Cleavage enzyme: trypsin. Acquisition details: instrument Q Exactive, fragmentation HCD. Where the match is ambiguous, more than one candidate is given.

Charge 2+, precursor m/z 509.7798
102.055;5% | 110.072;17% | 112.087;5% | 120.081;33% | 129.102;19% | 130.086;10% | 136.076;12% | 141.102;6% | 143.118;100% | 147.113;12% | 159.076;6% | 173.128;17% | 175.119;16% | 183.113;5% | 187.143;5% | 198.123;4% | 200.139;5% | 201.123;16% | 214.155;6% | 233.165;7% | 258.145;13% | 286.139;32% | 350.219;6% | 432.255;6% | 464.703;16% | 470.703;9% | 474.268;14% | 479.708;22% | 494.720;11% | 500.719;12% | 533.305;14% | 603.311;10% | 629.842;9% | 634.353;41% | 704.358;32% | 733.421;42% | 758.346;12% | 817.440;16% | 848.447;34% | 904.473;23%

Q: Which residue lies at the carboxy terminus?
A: Arginine, i.e. R.

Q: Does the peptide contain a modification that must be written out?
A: Yes: carbamidomethylation on the N-terminus.

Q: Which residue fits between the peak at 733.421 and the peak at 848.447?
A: A difference of 115.026 is observed; it matches aspartate (D), residue mass 115.027.

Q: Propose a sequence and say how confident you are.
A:
  (+57.02)-LDVTTSIGR [0.85]

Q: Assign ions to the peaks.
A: immonium R-NH3 at 112.09; a(1) at 143.12; int VT-CO at 173.13; y(1) at 175.12; int VT-H2O at 183.11; int VT at 201.12; a(2) at 258.15; b(2) at 286.14; y(4) at 432.26; y(5) at 533.31; y(6) at 634.35; y(7) at 733.42; y(8) at 848.45

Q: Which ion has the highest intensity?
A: It is a(1) at m/z 143.118: the first residue (L), charge 1+, minus CO.

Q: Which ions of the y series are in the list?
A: y1, y4, y5, y6, y7 and y8.